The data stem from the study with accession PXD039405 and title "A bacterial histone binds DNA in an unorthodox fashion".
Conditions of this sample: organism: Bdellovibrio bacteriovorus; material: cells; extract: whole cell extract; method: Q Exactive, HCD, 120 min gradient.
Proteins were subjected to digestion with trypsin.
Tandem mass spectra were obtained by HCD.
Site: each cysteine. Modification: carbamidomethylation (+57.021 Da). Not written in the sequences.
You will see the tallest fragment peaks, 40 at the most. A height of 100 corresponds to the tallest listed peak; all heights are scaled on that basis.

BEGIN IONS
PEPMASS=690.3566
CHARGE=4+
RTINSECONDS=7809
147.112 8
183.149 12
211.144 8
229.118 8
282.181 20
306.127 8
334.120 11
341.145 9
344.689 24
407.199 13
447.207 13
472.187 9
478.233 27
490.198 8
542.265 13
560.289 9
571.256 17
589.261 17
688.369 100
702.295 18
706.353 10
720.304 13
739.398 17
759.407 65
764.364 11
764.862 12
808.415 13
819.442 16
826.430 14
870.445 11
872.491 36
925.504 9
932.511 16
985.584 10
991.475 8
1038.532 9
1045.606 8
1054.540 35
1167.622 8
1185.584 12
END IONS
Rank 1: AGTEMVMPGDKIEVSVELIAPIAMEK - 0.90
Molecular formula: C120H204N28O39S3 | Explained intensity: 68% | Bonds covered: 10 of 25 | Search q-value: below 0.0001 | From protein: Elongation factor Tu (tuf, Q6MJ00) | Measured neutral mass: 2757.397 Da
Interpreted peaks:
- y1, 147.112
- PI-CO internal, 183.149
- PI internal, 211.144
- EV internal, 229.118
- IAP internal, 282.181
- b4-H2O, 341.145
- y6^2, 344.689
- y3, 407.199
- b5-H2O, 472.187
- y4, 478.233
- b5, 490.198
- PIAME internal, 542.265
- b6-H2O, 571.256
- b6, 589.261
- y6, 688.369
- b7-H2O, 702.295
- b7, 720.304
- y7, 759.407
- b15-H2O^2, 764.364
- b15-NH3^2, 764.862
- y8, 872.491
- y9, 985.584
- b23-H2O^2, 1167.622